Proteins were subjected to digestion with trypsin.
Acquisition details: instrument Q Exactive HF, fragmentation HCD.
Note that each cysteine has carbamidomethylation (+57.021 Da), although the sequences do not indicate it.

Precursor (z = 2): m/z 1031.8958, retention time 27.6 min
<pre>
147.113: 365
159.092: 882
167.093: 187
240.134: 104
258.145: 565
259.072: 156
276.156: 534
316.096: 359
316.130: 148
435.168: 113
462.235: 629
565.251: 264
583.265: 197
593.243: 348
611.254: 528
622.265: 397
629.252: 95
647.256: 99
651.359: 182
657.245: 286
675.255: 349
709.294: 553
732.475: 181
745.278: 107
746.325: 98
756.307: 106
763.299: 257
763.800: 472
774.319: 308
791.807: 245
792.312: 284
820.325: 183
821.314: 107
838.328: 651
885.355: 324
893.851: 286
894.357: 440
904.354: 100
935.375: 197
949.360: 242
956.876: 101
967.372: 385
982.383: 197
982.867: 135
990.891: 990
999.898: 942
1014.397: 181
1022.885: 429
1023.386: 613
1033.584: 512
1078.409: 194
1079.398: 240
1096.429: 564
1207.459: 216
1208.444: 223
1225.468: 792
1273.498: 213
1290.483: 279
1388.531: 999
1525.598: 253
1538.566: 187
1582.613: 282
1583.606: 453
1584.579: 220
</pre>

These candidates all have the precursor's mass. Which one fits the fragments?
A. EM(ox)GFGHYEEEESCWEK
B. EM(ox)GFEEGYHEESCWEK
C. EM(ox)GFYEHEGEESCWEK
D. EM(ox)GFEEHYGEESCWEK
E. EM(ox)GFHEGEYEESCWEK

Option: A; peptide: EM(ox)GFGHYEEEESCWEK. The counts of b and y ions that match are 16 for A, 11 for B, 12 for C, 11 for D and 11 for E.

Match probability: 99%
Labelled peaks: 147.113 y1 | 159.092 imm W | 258.145 y2-H2O | 259.072 b2-H2O | 276.156 y2 | 316.096 b3-H2O | 316.130 internal WE | 462.235 y3 | 611.254 b6-CH4SO | 622.265 y4 | 657.245 b6-H2O | 675.255 b6 | 709.294 y5 | 763.299 y11++ | 763.800 y11++ isotope | 774.319 b7-CH4SO | 791.807 y12++ | 792.312 y12++ isotope | 820.325 y6-H2O | 821.314 y6-NH3 | 838.328 b7 | 885.355 y14-NH3++ | 893.851 y14++ | 894.357 y14++ isotope | 949.360 b8-H2O | 967.372 b8 | 999.898 p-CH4SO++ | 1022.885 p-H2O++ | 1023.386 p-NH3++ | 1078.409 b9-H2O | 1079.398 y8-NH3 | 1096.429 y8 | 1208.444 y9-NH3 | 1225.468 b10 | 1388.531 y10 | 1525.598 y11 | 1582.613 y12 | 1583.606 y12 isotope